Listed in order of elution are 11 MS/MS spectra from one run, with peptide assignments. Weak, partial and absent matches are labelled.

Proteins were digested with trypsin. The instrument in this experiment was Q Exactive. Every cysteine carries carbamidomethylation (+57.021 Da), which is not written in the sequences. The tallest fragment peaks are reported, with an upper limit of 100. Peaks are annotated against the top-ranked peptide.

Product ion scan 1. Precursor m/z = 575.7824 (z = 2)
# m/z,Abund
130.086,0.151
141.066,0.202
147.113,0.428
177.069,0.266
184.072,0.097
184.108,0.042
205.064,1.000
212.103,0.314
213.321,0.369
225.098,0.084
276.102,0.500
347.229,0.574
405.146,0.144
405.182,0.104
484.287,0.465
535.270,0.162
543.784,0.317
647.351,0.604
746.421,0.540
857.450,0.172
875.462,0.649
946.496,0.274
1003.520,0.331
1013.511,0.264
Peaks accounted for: 147.113 -> y1 | 484.287 -> y4 | 647.351 -> y5 | 746.421 -> y6 | 875.462 -> y7 | 946.496 -> y8 | 1003.520 -> y9 | 205.064 -> b2 | 276.102 -> b3 | 405.146 -> b4 | 130.086 -> y1-NH3 | 857.450 -> y7-H2O | 141.066 -> b2-CH4SO | 212.103 -> b3-CH4SO | 177.069 -> a2 | 543.784 -> p-CH4SO^2+ | 225.098 -> int. H[Oxidation]A
Peptide: M[Oxidation]GAEVYH[Oxidation]ALK (confidence 35%)

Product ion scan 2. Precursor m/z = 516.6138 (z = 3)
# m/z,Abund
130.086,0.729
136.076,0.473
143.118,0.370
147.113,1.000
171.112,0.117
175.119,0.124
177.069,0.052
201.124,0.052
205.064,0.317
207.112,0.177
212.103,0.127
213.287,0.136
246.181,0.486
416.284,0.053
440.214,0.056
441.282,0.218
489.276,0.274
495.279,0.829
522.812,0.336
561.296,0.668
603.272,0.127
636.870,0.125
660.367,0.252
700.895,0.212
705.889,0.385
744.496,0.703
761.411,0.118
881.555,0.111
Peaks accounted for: -
Peptide: no reliable match

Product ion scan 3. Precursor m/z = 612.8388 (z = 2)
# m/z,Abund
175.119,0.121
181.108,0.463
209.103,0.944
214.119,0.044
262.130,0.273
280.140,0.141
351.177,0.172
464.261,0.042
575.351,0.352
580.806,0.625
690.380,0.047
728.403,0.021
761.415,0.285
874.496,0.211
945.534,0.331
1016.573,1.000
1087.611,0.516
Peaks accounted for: -
Peptide: unassigned

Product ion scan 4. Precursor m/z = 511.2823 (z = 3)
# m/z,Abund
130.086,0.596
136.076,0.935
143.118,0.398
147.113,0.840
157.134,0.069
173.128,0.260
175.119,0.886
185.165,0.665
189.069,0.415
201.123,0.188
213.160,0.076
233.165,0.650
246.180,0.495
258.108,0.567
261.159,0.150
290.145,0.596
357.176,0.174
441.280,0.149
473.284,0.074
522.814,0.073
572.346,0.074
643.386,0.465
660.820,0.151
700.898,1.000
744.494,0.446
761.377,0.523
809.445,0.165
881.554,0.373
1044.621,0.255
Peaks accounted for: -
Peptide: no peptide assigned

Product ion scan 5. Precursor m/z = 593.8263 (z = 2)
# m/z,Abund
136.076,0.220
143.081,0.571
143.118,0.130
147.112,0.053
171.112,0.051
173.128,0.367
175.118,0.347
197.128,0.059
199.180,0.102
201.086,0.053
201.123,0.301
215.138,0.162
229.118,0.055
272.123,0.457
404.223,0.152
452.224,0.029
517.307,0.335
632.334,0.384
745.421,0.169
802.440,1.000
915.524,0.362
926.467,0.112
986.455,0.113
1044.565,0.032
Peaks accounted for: 404.223 -> y4 | 517.307 -> y5 | 632.334 -> y6 | 745.421 -> y7 | 802.440 -> y8 | 915.524 -> y9 | 1044.565 -> y10 | 143.081 -> b2 | 272.123 -> b3 | 143.118 -> int. LG-CO | 171.112 -> int. LG | 201.086 -> int. AE | 201.123 -> int. LD-CO | 229.118 -> int. LD
Peptide: AAELGLDIGSAR[Methyl] (confidence 35%)

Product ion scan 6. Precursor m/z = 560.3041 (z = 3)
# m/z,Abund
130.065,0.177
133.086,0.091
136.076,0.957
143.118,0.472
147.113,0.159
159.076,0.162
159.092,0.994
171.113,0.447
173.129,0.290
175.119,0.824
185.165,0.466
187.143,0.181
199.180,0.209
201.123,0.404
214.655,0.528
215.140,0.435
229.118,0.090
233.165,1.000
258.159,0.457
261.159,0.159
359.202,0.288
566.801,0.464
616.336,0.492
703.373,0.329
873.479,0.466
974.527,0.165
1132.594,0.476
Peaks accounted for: 175.119 -> y1 | 359.202 -> y3 | 616.336 -> y5 | 703.373 -> y6 | 873.479 -> y8 | 974.527 -> y9 | 1132.594 -> y11 | 566.801 -> y11^2+ | 261.159 -> b2 | 233.165 -> a2 | 143.118 -> int. GL-CO | 159.076 -> int. SA | 171.113 -> int. GL | 173.129 -> int. LS-CO | 201.123 -> int. LS | 159.092 -> imm. W
Peptide: IFWVSATGLSKEPSR with an M+1 precursor (confidence 99%)

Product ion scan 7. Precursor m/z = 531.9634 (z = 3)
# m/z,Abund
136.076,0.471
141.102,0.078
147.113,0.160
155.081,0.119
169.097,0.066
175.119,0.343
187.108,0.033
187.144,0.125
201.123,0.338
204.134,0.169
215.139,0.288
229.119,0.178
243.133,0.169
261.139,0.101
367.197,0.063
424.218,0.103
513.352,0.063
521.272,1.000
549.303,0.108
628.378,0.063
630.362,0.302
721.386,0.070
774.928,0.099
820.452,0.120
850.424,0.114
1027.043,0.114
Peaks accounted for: 147.113 -> y1 | 204.134 -> y2 | 367.197 -> y3 | 424.218 -> y4 | 521.272 -> y5 | 261.139 -> y5^2+ | 721.386 -> y7 | 850.424 -> y8 | 630.362 -> b6 | 187.108 -> y2-NH3 | 155.081 -> int. PG | 201.123 -> int. SL | 215.139 -> int. IE-CO | 243.133 -> int. IE | 136.076 -> imm. Y
Peptide: MKVSALIESLPGYGK with an M+1 precursor (confidence 99%)

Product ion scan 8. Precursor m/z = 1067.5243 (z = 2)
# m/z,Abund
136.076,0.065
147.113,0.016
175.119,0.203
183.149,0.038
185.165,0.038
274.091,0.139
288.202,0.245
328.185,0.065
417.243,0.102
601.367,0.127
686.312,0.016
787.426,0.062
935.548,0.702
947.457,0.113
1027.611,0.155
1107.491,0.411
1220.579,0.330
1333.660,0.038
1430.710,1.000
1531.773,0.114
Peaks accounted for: 175.119 -> y1 | 417.243 -> y3 | 601.367 -> y5 | 787.426 -> y7 | 947.457 -> y8 | 1107.491 -> y9 | 1220.579 -> y10 | 1333.660 -> y11 | 1430.710 -> y12 | 1531.773 -> y13 | 328.185 -> b3 | 686.312 -> b7-H2O | 185.165 -> a2
Peptide: VLDAGM[Oxidation]TPILCCGEALE[Methyl]VR (confidence 80%) or VLDAGM[Oxidation]TPILCCGEALEVR[Methyl] (confidence 5%)
These differ only in where the modification sits.

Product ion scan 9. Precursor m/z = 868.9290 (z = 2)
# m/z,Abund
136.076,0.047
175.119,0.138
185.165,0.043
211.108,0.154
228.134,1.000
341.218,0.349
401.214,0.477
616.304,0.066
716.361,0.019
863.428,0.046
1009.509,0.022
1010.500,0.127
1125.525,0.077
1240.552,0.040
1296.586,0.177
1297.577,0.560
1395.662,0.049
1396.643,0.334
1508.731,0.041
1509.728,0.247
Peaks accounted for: 175.119 -> y1 | 401.214 -> y3 | 716.361 -> y6 | 863.428 -> y7 | 1010.500 -> y8 | 1125.525 -> y9 | 1240.552 -> y10 | 1297.577 -> y11 | 1396.643 -> y12 | 1509.728 -> y13 | 228.134 -> b2 | 341.218 -> b3 | 211.108 -> b2-NH3
Peptide: VQIVGDDFFVTN[Deamidated]PER (confidence 85%)

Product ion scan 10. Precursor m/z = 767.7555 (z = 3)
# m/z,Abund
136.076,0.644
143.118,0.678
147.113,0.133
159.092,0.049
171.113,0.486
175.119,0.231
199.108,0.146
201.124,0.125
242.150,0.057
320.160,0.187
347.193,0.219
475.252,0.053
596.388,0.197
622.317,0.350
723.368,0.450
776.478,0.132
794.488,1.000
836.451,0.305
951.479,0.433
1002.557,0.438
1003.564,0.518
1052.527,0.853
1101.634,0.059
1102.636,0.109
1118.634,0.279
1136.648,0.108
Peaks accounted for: 147.113 -> y1 | 347.193 -> y3 | 475.252 -> y4 | 622.317 -> y5 | 723.368 -> y6 | 836.451 -> y7 | 951.479 -> y8 | 1052.527 -> y9 | 171.113 -> b2 | 242.150 -> b3 | 596.388 -> b6 | 794.488 -> b8 | 1136.648 -> b12 | 776.478 -> b8-H2O | 1118.634 -> b12-H2O | 143.118 -> a2 | 199.108 -> int. PT | 201.124 -> int. SL
Peptide: GLAVRVPTPTGSLTDLTFQAEK (confidence 99%)

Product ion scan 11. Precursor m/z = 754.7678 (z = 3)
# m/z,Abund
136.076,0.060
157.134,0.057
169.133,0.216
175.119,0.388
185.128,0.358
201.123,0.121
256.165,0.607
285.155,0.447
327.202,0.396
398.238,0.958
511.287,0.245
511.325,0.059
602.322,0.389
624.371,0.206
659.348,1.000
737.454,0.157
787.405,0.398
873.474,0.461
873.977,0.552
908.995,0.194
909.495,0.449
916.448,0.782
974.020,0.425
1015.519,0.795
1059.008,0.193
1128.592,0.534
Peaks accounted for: 175.119 -> y1 | 602.322 -> y6 | 659.348 -> y7 | 787.405 -> y8 | 916.448 -> y9 | 1015.519 -> y10 | 1128.592 -> y11 | 256.165 -> b3 | 327.202 -> b4 | 398.238 -> b5 | 511.325 -> b6 | 157.134 -> int. AI-CO | 185.128 -> int. AI | 511.287 -> int. PAGTAL
Peptide: AAIAALPAGTALLLVQ[Deamidated]QGPTTGAR (confidence 90%)